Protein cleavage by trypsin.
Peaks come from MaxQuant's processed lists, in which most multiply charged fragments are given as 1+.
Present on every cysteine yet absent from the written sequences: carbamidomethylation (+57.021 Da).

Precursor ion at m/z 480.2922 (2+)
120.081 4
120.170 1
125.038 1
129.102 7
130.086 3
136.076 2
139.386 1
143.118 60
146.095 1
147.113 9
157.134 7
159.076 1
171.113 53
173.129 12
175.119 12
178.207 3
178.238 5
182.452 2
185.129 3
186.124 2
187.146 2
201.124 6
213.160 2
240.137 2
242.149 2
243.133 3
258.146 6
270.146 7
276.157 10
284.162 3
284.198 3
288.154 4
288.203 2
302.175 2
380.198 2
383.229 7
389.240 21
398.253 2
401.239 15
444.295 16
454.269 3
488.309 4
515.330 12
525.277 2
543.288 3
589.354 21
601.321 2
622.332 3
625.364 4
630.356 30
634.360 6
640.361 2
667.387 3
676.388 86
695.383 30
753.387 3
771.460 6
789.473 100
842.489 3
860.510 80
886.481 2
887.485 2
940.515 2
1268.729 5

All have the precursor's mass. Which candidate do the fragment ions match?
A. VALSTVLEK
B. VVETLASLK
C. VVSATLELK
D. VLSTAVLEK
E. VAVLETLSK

Result: A, VALSTVLEK.

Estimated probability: 99%
What each peak is: 147.113 -> y1 | 276.157 -> y2 | 389.240 -> y3 | 488.309 -> y4 | 589.354 -> y5 | 676.388 -> y6 | 789.473 -> y7 | 860.510 -> y8 | 171.113 -> b2 | 284.198 -> b3 | 129.102 -> y1-18 | 130.086 -> y1-17 | 258.146 -> y2-18 | 771.460 -> y7-18 | 454.269 -> b5-18 | 143.118 -> a2 | 157.134 -> internal-AL-28 | 173.129 -> internal-LS-28 | 185.129 -> internal-AL | 201.124 -> internal-LS | 213.160 -> internal-VL | 243.133 -> internal-LE | 270.146 -> internal-STV-18 | 288.154 -> internal-STV | 401.239 -> internal-LSTV